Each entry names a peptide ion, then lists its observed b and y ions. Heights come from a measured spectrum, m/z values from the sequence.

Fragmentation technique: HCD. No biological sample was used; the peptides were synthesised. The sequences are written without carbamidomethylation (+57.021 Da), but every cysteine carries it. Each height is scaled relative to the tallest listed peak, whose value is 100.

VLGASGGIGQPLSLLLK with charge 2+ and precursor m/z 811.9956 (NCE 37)
```
147.113	26 (y1)
213.160	63 (b2)
260.197	25 (y2)
270.181	96 (b3)
341.218	8 (b4)
373.281	23 (y3)
486.365	16 (y4)
542.293	10 (b7)
573.397	28 (y5)
783.534	100 (y7)
840.457	9 (b10)
911.592	5 (y8)
968.614	58 (y9)
1081.698	6 (y10)
1138.719	10 (y11)
1195.741	16 (y12)
1282.773	19 (y13)
1410.832	12 (y15)
```

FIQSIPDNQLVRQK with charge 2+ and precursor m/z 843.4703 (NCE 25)
```
261.160	4 (b2)
389.218	11 (b3)
431.272	5 (y3)
443.267	6 (y7²⁺)
476.250	12 (b4)
530.341	1 (y4)
549.307	7 (y9²⁺)
589.334	6 (b5)
605.849	3 (y10²⁺)
649.365	1 (y11²⁺)
713.394	17 (y12²⁺)
769.936	3 (y13²⁺)
885.526	11 (y7)
1000.553	3 (y8)
1097.606	100 (y9)
1210.690	4 (y10)
1297.722	9 (y11)
1425.781	3 (y12)
```

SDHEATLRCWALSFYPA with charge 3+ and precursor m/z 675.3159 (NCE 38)
```
187.108	100 (y2)
340.125	10 (b3)
350.171	3 (y3)
455.723	2 (b8²⁺)
469.168	9 (b4)
535.738	5 (b9²⁺)
540.205	3 (b5)
628.777	11 (b10²⁺)
641.253	2 (b6)
664.296	24 (b11²⁺)
720.838	7 (b12²⁺)
764.354	5 (b13²⁺)
910.438	3 (b8)
1070.468	2 (b9)
1256.548	1 (b10)
1327.585	3 (b11)
```

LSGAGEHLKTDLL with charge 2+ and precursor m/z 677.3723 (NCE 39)
```
132.102	32 (y1)
201.123	100 (b2)
245.186	33 (y2)
258.145	29 (b3)
329.182	4 (b4)
386.203	3 (b5)
420.253	12 (y7²⁺)
497.769	22 (b10²⁺)
513.285	3 (y9²⁺)
515.246	3 (b6)
555.283	12 (b11²⁺)
577.314	13 (y11²⁺)
589.356	41 (y5)
611.825	4 (b12²⁺)
620.830	8 (y12²⁺)
652.305	80 (b7)
702.440	15 (y6)
765.389	19 (b8)
839.499	19 (y7)
893.484	7 (b9)
994.532	5 (b10)
1025.563	9 (y9)
1096.600	3 (y10)
1109.559	36 (b11)
1153.621	10 (y11)
1222.643	6 (b12)
1240.653	9 (y12)
```

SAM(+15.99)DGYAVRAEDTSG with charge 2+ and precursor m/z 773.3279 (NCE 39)
```
159.076	64 (b2)
163.071	61 (y2)
264.119	9 (y3)
306.112	29 (b3)
421.139	10 (b4)
478.160	6 (b5)
508.189	3 (y5)
579.226	2 (y6)
735.327	55 (y7)
834.395	46 (y8)
905.432	100 (y9)
967.430	2 (b9)
1068.496	39 (y10)
1125.517	83 (y11)
1167.510	2 (b11)
1240.544	54 (y12)
1282.537	5 (b12)
1387.579	3 (y13)
```

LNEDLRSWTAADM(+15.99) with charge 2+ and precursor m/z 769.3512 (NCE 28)
```
166.053	96 (y1)
228.134	18 (b2)
281.080	100 (y2)
352.117	44 (y3)
357.177	4 (b3)
423.154	23 (y4)
472.204	5 (b4)
524.202	14 (y5)
593.796	4 (b10²⁺)
686.828	13 (b12²⁺)
741.389	15 (b6)
797.313	4 (y7)
828.421	6 (b7)
953.415	10 (y8)
1014.500	23 (b8)
1066.499	5 (y9)
1115.548	30 (b9)
1181.526	10 (y10)
1186.585	42 (b10)
1257.622	60 (b11)
1310.568	12 (y11)
1372.649	29 (b12)
```

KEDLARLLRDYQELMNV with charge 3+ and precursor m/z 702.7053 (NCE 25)
```
118.086	23 (y1)
232.129	38 (y2)
363.170	11 (y3)
605.849	8 (b10²⁺)
687.380	10 (b11²⁺)
697.361	100 (y11²⁺)
815.931	13 (b13²⁺)
867.472	11 (y14²⁺)
872.473	38 (b14²⁺)
924.985	9 (y15²⁺)
937.993	91 (b15²⁺)
989.507	15 (y16²⁺)
995.015	46 (b16²⁺)
```

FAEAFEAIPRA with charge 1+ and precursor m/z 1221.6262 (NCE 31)
```
343.209	80 (y3)
348.155	40 (b3)
419.193	79 (b4)
527.330	100 (y5)
695.304	35 (b6)
766.341	56 (b7)
874.478	49 (y8)
```

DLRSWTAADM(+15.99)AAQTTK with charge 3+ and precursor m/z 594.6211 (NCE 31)
```
147.113	64 (y1)
229.118	7 (b2)
248.160	13 (y2)
310.174	5 (y6²⁺)
349.208	29 (y3)
380.193	8 (b6²⁺)
383.692	18 (y7²⁺)
385.219	7 (b3)
415.711	6 (b7²⁺)
441.205	15 (y8²⁺)
476.724	14 (y9²⁺)
477.267	21 (y4)
508.743	9 (b9²⁺)
512.242	9 (y10²⁺)
548.304	67 (y5)
582.261	12 (b10²⁺)
619.341	100 (y6)
658.331	27 (b5)
759.378	48 (b6)
766.376	39 (y7)
830.416	73 (b7)
881.403	33 (y8)
901.453	36 (b8)
952.440	26 (y9)
1016.480	42 (b9)
1023.478	12 (y10)
```

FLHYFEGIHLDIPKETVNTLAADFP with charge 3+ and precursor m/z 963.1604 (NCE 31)
```
116.071	97 (y1)
261.160	8 (b2)
263.139	100 (y2)
398.219	89 (b3)
561.282	29 (b4)
572.782	43 (b9²⁺)
629.324	7 (b10²⁺)
686.838	52 (b11²⁺)
708.350	12 (b5)
734.372	7 (y7)
743.380	63 (b12²⁺)
837.393	13 (b6)
920.475	10 (b15²⁺)
970.999	10 (b16²⁺)
1007.499	48 (b8)
1020.533	22 (b17²⁺)
1077.555	12 (b18²⁺)
1128.078	20 (b19²⁺)
1313.171	29 (b23²⁺)
1314.161	23 (y23²⁺)
1372.668	27 (b11)
1485.753	40 (b12)
```

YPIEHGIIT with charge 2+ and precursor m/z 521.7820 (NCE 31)
```
120.066	33 (y1)
233.150	35 (y2)
261.123	9 (b2)
320.658	4 (b5²⁺)
349.169	26 (b6²⁺)
374.207	2 (b3)
405.711	30 (b7²⁺)
440.250	21 (y8²⁺)
462.253	7 (b8²⁺)
503.250	4 (b4)
540.314	6 (y5)
640.309	6 (b5)
669.357	6 (y6)
697.330	46 (b6)
810.414	100 (b7)
879.493	14 (y8)
923.499	12 (b8)
```

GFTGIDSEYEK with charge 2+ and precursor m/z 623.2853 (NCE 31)
```
147.113	58 (y1)
205.097	31 (b2)
276.155	13 (y2)
306.145	24 (b3)
363.166	14 (b4)
439.219	14 (y3)
521.240	44 (y9²⁺)
655.293	28 (y5)
770.320	100 (y6)
883.404	40 (y7)
940.426	100 (y8)
1041.474	68 (y9)
1099.458	14 (b10)
```

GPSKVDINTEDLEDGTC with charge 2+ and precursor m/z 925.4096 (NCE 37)
```
155.081	9 (b2)
179.048	100 (y1)
242.114	8 (b3)
280.096	26 (y2)
337.118	3 (y3)
370.208	13 (b4)
452.145	2 (y4)
456.743	1 (b9²⁺)
469.277	19 (b5)
521.264	1 (b10²⁺)
578.778	2 (b11²⁺)
581.187	1 (y5)
584.304	15 (b6)
697.388	15 (b7)
811.431	5 (b8)
912.479	2 (b9)
1041.521	2 (b10)
1156.548	8 (b11)
1269.632	2 (b12)
1398.675	1 (b13)
```

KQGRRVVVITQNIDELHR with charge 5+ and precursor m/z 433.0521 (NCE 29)
```
156.593	4 (y2²⁺)
175.119	46 (y1)
213.135	10 (y3²⁺)
277.656	7 (y4²⁺)
308.535	10 (b8³⁺)
312.178	47 (y2)
314.182	3 (b3)
335.169	32 (y5²⁺)
346.229	8 (b9³⁺)
379.912	16 (b10³⁺)
391.711	18 (y6²⁺)
412.764	8 (b7²⁺)
422.598	4 (b11³⁺)
425.262	40 (y3)
448.733	20 (y7²⁺)
460.613	3 (b12³⁺)
462.299	87 (b8²⁺)
512.762	3 (y8²⁺)
518.841	92 (b9²⁺)
554.305	49 (y4)
563.286	6 (y9²⁺)
569.364	54 (b10²⁺)
633.394	54 (b11²⁺)
669.331	100 (y5)
690.415	21 (b12²⁺)
782.416	8 (y6)
896.458	4 (y7)
```